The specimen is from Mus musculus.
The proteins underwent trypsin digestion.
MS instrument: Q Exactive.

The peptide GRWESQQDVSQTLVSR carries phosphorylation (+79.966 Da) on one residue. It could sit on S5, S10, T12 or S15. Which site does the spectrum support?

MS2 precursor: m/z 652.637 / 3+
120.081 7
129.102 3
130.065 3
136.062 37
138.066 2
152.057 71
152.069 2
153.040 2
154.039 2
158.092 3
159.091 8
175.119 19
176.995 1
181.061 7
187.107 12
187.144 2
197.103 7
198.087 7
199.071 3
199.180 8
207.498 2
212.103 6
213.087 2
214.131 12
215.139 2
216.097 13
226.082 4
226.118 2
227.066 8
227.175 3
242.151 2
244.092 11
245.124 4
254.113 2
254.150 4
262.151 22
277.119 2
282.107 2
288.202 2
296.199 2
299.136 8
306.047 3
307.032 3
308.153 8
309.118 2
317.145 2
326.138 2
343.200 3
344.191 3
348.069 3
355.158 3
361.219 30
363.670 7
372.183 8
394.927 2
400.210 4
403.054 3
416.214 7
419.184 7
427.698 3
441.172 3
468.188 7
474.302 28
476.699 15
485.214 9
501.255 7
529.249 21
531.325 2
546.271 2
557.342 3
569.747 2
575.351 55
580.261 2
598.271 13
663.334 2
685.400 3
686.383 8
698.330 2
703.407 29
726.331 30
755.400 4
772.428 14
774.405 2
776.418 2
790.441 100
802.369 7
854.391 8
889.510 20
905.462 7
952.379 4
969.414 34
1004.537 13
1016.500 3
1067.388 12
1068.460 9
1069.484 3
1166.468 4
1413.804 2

Site = S5; peptide = GRWES(+79.97)QQDVSQTLVSR. Looking at y7+ at 790.441, y8+ at 889.510 and y9+ at 1004.537, the match is with S5, not with S10. S5 fits y5+ at 575.351, y6+ at 703.407 and y7+ at 790.441; the alternative, T12, fails to. y3+ at 361.219, y5+ at 575.351 and y7+ at 790.441: consistent with S5, not with S15.

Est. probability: 0.99
Peak identities: y7+ = 790.441; y5+ = 575.351; b8-H3PO4+ = 969.414; b6-H3PO4+ = 726.331; y3+ = 361.219; y6+ = 703.407; y4+ = 474.302; y2+ = 262.151; b4+ = 529.249; y8+ = 889.510; y1+ = 175.119; y7-H2O+ = 772.428; int SQ = 216.097; y9+ = 1004.537; b5-H3PO4+ = 598.271; int VS = 187.107; b8+ = 1067.388; b2+ = 214.131; int QD = 244.092; b8-H3PO4++ = 485.214; int SQT-H2O = 299.136; W immonium = 159.091; y6-NH3+ = 686.383; b7-H3PO4+ = 854.391; a4+ = 501.255; b2-NH3+ = 197.103; b6-H3PO4++ = 363.670; int VSQT = 416.214; int SQ-H2O = 198.087; y2-NH3+ = 245.124; b3+ = 400.210; b9+ = 1166.468; y5-H2O+ = 557.342; y6-H2O++ = 343.200; y1-NH3+ = 158.092; b7-H3PO4++ = 427.698; y6-H2O+ = 685.400; y3-NH3+ = 344.191; int TL-CO = 187.144; int TL = 215.139; int SQT = 317.145